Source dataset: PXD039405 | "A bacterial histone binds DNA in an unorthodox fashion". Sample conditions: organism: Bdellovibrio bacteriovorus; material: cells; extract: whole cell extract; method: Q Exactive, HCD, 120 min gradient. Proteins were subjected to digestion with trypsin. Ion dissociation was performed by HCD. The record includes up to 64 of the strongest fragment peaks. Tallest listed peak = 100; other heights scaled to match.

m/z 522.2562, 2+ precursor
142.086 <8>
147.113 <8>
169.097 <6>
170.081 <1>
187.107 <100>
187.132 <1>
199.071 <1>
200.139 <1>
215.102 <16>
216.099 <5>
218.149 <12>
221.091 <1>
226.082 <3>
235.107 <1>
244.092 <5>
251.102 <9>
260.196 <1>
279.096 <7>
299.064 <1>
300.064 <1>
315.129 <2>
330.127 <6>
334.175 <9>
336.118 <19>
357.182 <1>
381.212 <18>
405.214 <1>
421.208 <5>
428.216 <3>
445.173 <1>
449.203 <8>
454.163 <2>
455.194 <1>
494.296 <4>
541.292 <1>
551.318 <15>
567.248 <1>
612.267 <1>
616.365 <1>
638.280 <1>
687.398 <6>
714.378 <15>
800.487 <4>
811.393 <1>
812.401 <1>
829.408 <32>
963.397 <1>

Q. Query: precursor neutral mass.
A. Neutral mass = 2 × (m/z − 1.00728) = 1042.498 Da.

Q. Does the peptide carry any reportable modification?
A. No modification to report.

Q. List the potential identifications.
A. DVDYGLYAK
How sure: very strong

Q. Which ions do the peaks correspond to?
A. 147.113 -> y1, 187.107 -> a2, 200.139 -> y2-H2O, 215.102 -> b2, 218.149 -> y2, 221.091 -> internal-YG, 235.107 -> internal-YA, 251.102 -> internal-DY-CO, 279.096 -> internal-DY, 330.127 -> b3, 334.175 -> internal-YGL, 336.118 -> internal-DYG, 381.212 -> y3, 405.214 -> internal-GLYA, 449.203 -> internal-DYGL, 494.296 -> y4, 551.318 -> y5, 714.378 -> y6, 811.393 -> y7-H2O, 812.401 -> y7-H2O iso1, 829.408 -> y7

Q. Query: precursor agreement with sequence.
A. +0.7 ppm, based on a calculated m/z of 522.2558.

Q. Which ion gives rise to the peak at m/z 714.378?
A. Identity of m/z 714.378: y6 - the last 6 residues (YGLYAK), charge 1+.